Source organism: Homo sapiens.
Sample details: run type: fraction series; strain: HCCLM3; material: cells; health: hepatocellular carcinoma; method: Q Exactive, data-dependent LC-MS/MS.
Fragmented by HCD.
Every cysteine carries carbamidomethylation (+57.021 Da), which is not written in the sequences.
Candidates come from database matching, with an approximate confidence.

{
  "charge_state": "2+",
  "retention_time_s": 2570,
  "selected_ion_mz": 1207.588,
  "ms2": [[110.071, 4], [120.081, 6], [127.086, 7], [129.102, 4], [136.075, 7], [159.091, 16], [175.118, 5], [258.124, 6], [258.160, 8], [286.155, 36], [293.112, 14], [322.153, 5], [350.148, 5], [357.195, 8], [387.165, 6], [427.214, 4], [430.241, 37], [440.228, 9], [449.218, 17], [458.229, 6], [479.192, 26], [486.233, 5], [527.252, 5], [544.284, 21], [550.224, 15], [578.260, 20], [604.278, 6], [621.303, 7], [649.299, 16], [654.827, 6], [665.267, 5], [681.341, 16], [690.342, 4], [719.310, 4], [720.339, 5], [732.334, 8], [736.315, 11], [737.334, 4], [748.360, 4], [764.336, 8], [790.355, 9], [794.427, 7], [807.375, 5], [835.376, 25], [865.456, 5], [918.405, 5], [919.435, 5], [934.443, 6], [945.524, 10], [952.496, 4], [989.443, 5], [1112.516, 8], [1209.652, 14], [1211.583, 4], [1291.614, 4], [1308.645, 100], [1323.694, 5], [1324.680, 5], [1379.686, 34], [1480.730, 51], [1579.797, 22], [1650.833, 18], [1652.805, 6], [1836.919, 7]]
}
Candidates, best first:
#1 VWYEWAVTAPVCSAIHNPTGR [secure]
Modifications: only the fixed ones
Formula: C110H160N30O30S
Matched intensity: 76%
Source protein: Protein arginine N-methyltransferase 5 (PRMT5, O14744)
Position in protein: 611-631
Order not shown by the fragments: V1-W2, P18-G20
Fragment ions: Imm-H = 110.071, Imm-Y = 136.075, Imm-W = 159.091, y1 = 175.118, int WA = 258.124, a2 = 258.160, b2 = 286.155, int YE = 293.112, int WY-CO = 322.153, int WY = 350.148, int EWA = 387.165, y4 = 430.241, b3 = 449.218, int WYE = 479.192, int EWAV = 486.233, y5-NH3 = 527.252, y5 = 544.284, b4 = 578.260, y12 2+ = 654.827, int WYEW = 665.267, y6 = 681.341, y13 2+ = 690.342, b5 = 764.336, y7 = 794.427, a6 = 807.375, b6 = 835.376, y8 = 865.456, b7 = 934.443, y9 = 952.496, y10 = 1112.516, y11 = 1211.583, y12-NH3 = 1291.614, y12 = 1308.645, y13 = 1379.686, y14 = 1480.730, y15 = 1579.797, y16 = 1650.833, y17 = 1836.919